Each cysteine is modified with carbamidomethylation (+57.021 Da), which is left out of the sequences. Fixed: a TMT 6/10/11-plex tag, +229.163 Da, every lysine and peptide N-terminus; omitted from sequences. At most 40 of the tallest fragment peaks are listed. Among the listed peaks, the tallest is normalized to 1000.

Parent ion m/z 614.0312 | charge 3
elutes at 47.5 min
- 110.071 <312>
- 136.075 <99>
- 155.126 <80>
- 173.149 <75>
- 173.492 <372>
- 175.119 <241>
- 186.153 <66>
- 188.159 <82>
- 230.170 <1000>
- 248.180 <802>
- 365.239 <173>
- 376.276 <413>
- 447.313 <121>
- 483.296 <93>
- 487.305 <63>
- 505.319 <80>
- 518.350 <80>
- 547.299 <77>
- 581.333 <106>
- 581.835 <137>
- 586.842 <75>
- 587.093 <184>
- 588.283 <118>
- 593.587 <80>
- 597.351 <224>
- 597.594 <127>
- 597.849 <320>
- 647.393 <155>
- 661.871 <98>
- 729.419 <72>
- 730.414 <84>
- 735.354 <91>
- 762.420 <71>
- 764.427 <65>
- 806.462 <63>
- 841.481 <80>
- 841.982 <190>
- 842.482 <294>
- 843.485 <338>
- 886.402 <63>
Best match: YKQSLDEAAK - 99%
Molecular formula: C74[13C]12H141N16[15N]3O24; Error: +0.4 ppm; Explained intensity: 39%; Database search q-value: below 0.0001; Neutral mass: 1839.072 Da; Residues the ladder does not order: Y1-S4
Peak labels: immonium Y = 136.075 | tag ion = 230.170 | a1 = 365.239 | y1 = 376.276 | y2 = 447.313 | b4²⁺ = 483.296 | y3 = 518.350 | b6²⁺ = 597.351 | b6²⁺ isotope = 597.849 | y4 = 647.393 | b7²⁺ = 661.871 | y5 = 762.420

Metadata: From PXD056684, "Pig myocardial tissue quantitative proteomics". The analysed material came from Sus scrofa domesticus. The study asks how low cumulative doses of doxorubicin affect the myocardium of pigs with pre-existing left ventricular pressure overload from aortic banding. Sixteen pigs were split into control, doxorubicin, banding and banding plus doxorubicin groups, and the heart tissue was analysed by TMT10plex quantitative proteomics, with groups mixed within each multiplex run. The sample: strain: Large White; material: myocardial tissue. The digestion used trypsin. The instrument was Orbitrap Fusion, and the fragmentation method was HCD.